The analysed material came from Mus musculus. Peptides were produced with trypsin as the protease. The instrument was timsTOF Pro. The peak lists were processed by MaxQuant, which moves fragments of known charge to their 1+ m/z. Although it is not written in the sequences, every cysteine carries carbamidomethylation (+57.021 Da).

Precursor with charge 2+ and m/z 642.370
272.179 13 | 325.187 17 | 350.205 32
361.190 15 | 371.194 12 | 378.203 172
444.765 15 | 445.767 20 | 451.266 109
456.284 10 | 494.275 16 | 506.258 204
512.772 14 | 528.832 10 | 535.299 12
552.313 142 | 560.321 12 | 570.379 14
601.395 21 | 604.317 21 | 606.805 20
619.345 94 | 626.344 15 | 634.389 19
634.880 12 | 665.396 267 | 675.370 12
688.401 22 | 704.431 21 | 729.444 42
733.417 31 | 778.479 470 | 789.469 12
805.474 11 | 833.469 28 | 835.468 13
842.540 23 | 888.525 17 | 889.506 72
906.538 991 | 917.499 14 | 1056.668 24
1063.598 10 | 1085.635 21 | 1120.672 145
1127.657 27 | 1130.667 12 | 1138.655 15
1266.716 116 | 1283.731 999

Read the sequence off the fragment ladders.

The precursor appears at m/z 642.370 with charge 2+; its neutral mass is 1282.725 Da.

Here is the y series, read from the C-terminus and starting from water plus a proton (19.018):
y(n) 451.266: +432.248 = an unread stretch
y(n) 552.313: +101.047 = T
y(n) 665.396: +113.083 = L/I
y(n) 778.479: +113.083 = L/I
y(n) 906.538: +128.059 = Q
y(n) 1120.672: +214.134 = possibly L/I + T (order not shown)
Intact peptide (MH+) less the final y ion: 163.06 = Y

b series from the N-terminal end, starting value H+ (1.007):
b(n) 378.203: +377.196 = an unread stretch
b(n) 506.258: +128.055 = Q
b(n) 619.345: +113.087 = L/I
b(n) 833.469: +214.124 = possibly L/I + T (order not shown)
Last b ion to whole peptide (MH+, less water): 432.25 = an unread stretch

Combined: Y[214.134 Da]QLLT[432.248 Da]. These steps give only the mass of each gap. Leu and Ile weigh the same, so both are written L.

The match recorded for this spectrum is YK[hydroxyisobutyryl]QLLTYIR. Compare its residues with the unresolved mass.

214.134: K[hydroxyisobutyryl], 214.132 by calculation
432.248: YIR, 432.249 by calculation
Peptide mass: 1282.729 Da (calculated).

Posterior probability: 0.90
Assigned peaks:
350.205 → a2
378.203 → b2
444.765 → y7-H2O++
451.266 → y3
506.258 → b3
552.313 → y4
619.345 → b4
665.396 → y5
778.479 → y6
805.474 → a6
833.469 → b6
888.525 → y7-H2O
889.506 → y7-NH3
906.538 → y7
1120.672 → y8
1283.731 → parent